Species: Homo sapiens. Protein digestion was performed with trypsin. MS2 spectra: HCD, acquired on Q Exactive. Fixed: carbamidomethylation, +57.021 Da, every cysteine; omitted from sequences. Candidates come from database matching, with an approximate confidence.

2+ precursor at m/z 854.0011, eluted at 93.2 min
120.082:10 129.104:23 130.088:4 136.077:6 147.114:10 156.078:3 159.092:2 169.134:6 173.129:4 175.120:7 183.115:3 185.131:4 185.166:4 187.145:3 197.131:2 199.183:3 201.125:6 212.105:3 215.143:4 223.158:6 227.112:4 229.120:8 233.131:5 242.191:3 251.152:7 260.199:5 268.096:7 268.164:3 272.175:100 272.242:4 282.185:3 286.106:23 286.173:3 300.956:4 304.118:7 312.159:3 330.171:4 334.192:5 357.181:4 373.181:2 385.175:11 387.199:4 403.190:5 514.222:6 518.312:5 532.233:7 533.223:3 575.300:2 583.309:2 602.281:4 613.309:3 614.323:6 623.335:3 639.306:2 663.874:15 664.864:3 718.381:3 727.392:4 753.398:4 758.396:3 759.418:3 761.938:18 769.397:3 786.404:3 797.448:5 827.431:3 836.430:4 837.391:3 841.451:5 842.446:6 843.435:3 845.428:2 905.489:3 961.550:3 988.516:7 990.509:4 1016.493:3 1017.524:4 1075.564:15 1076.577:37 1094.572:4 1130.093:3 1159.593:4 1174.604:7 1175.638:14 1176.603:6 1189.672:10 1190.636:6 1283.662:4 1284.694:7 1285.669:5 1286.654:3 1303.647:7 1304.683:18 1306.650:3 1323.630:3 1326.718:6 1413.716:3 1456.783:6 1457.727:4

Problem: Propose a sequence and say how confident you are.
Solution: IAPVHIDTESISALIK
Posterior probability: 99%
Lower-ranked matches: nothing close

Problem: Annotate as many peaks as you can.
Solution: 129.104 is y1-18, 130.088 is y1-17, 147.114 is y1, 185.131 is b2, 260.199 is y2, 282.185 is b3, 518.312 is b5, 623.335 is b12-18(2+), 663.874 is y12(2+), 761.938 is y14(2+), 797.448 is y15(2+), 961.550 is y9, 1076.577 is y10, 1176.603 is b11, 1189.672 is y11, 1326.718 is y12